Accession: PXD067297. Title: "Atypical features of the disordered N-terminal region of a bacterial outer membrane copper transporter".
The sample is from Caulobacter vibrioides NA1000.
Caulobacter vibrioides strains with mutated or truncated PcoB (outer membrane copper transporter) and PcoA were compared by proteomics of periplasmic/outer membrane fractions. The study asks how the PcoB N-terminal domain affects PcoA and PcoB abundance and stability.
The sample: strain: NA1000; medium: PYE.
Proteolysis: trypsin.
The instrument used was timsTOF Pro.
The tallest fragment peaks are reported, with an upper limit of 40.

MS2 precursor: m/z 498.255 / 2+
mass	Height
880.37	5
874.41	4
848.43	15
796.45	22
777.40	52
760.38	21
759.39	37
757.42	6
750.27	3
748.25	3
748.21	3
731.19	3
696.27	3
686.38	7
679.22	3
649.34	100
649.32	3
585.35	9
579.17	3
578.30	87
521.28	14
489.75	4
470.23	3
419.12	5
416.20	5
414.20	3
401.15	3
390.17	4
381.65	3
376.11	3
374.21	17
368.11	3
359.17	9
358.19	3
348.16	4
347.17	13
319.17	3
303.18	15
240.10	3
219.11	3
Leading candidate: FAGAARQM[Oxidation]K
Match confidence: 0.90
Modifications: oxidation on M8; Chemical formula: C42H70N14O12S; Monoisotopic mass: 994.5018 Da; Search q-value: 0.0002; Order not shown by the fragments: G3-A4, R6-K9
Fragment ions: 219.11 [b2], 347.17 [b4], 578.30 [y4], 649.34 [y5], 760.38 [y7-NH3], 777.40 [y7], 848.43 [y8]